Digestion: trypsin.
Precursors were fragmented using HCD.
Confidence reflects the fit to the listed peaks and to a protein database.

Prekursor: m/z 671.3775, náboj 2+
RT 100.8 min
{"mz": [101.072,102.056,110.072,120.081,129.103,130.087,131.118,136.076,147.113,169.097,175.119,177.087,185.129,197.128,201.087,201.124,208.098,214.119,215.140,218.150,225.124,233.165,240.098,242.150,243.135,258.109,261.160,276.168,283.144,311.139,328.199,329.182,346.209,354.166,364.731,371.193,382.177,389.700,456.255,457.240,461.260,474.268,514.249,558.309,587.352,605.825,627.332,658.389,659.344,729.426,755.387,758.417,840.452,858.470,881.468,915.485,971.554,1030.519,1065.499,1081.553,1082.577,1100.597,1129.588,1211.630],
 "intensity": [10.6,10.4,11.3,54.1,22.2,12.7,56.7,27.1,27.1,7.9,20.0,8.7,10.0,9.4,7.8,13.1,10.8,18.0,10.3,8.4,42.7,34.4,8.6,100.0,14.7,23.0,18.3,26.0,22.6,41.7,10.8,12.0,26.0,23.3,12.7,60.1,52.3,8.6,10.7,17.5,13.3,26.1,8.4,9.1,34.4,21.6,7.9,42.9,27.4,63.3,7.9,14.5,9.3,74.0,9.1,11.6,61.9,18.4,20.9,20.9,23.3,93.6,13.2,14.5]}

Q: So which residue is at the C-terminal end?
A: It is lysine (K).

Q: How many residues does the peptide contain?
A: 12 amino acid residues.

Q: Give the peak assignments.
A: 147.113 y1 +K, 218.150 y2 +A, 346.209 y3 +Q, 474.268 y4 +Q, 587.352 y5 +L, 658.389 y6 +A, 729.426 y7 +A, 858.470 y8 +Q(deam), 971.554 y9 +L, 1100.597 y10 +E, 242.150 b2 +LQ, 371.193 b3 +E, 129.103 y1-H2O, 130.087 y1-NH3, 201.124 y2-NH3, 328.199 y3-H2O, 329.182 y3-NH3, 456.255 y4-H2O, 457.240 y4-NH3, 1082.577 y10-H2O, 1211.630 y11-NH3, 605.825 y11-H2O++, 225.124 b2-NH3, 354.166 b3-NH3, 185.129 internal-AL, 201.087 internal-Q(deam)A, 215.140 internal-EL-CO, 240.098 internal-QE-H2O, 243.135 internal-EL, 258.109 internal-QE, 101.072 imm Q, 102.056 imm E

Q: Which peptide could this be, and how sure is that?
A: LQELQ(deam)AALQQAK
ID confidence: 0.99

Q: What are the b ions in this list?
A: b2 and b3.

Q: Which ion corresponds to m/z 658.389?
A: m/z 658.389 is labelled y6, which refers to the last 6 residues (ALQQAK), charge 1+.